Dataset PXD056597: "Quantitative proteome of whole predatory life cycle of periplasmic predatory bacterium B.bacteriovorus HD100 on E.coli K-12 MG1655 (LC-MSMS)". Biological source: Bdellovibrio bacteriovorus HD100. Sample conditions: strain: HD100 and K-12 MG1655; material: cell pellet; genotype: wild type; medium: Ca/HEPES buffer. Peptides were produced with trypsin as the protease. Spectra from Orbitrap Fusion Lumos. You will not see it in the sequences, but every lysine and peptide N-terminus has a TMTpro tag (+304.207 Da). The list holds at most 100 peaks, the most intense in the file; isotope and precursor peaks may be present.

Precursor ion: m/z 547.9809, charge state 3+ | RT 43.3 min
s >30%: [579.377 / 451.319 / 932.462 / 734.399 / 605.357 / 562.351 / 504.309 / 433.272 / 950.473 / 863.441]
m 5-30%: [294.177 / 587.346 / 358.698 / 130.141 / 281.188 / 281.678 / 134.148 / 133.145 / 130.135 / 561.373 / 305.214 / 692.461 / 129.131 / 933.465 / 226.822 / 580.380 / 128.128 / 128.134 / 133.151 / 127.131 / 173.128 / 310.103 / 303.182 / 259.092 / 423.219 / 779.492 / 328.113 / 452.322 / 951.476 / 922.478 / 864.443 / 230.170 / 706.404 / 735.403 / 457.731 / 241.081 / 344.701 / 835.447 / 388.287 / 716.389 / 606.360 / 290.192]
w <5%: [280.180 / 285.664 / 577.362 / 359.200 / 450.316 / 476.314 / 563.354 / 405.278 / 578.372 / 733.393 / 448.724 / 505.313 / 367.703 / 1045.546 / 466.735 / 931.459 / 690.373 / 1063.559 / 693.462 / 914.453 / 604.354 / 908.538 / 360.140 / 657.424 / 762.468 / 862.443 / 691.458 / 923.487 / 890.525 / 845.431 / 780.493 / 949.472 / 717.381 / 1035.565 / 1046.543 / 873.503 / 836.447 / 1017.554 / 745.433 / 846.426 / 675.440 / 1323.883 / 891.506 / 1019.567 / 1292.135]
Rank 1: QATEESIQK - almost certain, 99%
Chemical formula: C58[13C]14H122N14[15N]4O24
Calculated monoisotopic mass: 1640.9230 Da
Mass error: -1.3 ppm
From protein: Biosynthetic arginine decarboxylase (speA, Q6MQU4)
Neutral mass: 1640.921 Da
Fragment assignments:
  451.319 y1
  579.377 y2
  290.192 y2 2+
  692.461 y3
  779.492 y4
  908.538 y5
  433.272 b1
  504.309 b2
  605.357 b3
  734.399 b4
  863.441 b5
  950.473 b6
  1063.559 b7
  562.351 y2-NH3
  281.678 y2-NH3 2+
  675.440 y3-NH3
  762.468 y4-NH3
  890.525 y5-H2O
  891.506 y5-NH3
  1019.567 y6-H2O
  587.346 b3-H2O
  716.389 b4-H2O
  845.431 b5-H2O
  932.462 b6-H2O
  1045.546 b7-H2O
  405.278 a1
  476.314 a2
  577.362 a3
  706.404 a4
  835.447 a5
  922.478 a6
  1035.565 a7
  241.081 internal EE-H2O
  259.092 internal EE
  360.140 internal TEE
  305.214 cleaved tag
  127.131 reporter ion
  128.128 reporter ion
  128.134 reporter ion
  129.131 reporter ion
  130.135 reporter ion
  130.141 reporter ion
  133.145 reporter ion
  133.151 reporter ion
  134.148 reporter ion
  452.322 y1 iso1
  505.313 b2 iso1
  563.354 y2-NH3 iso1
  580.380 y2 iso1
  606.360 b3 iso1
  693.462 y3 iso1
  735.403 b4 iso1
  780.493 y4 iso1
  836.447 a5 iso1
  864.443 b5 iso1
  923.487 a6 iso1
  933.465 b6-H2O iso1
  951.476 b6 iso1
  1046.543 b7-H2O iso1